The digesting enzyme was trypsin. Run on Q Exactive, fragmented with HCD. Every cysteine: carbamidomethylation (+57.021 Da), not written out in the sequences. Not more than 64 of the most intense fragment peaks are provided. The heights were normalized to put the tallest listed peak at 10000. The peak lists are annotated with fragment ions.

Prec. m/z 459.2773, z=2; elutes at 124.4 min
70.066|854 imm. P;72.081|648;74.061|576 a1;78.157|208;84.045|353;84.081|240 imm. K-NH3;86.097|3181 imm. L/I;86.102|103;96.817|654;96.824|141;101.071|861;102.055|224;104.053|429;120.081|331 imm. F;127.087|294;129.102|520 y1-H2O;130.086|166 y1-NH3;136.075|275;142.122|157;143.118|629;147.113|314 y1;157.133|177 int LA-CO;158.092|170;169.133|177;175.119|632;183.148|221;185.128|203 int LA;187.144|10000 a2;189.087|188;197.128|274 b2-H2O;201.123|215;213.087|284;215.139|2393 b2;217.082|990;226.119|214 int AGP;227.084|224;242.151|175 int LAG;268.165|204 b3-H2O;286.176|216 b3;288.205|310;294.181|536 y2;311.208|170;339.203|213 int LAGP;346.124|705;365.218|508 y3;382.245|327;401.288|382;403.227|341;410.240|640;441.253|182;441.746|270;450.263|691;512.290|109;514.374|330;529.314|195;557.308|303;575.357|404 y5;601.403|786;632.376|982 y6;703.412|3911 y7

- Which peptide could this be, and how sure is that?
  1. TLAGPLAFK, 99%

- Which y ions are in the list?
  y1, y2, y3, y5, y6 and y7.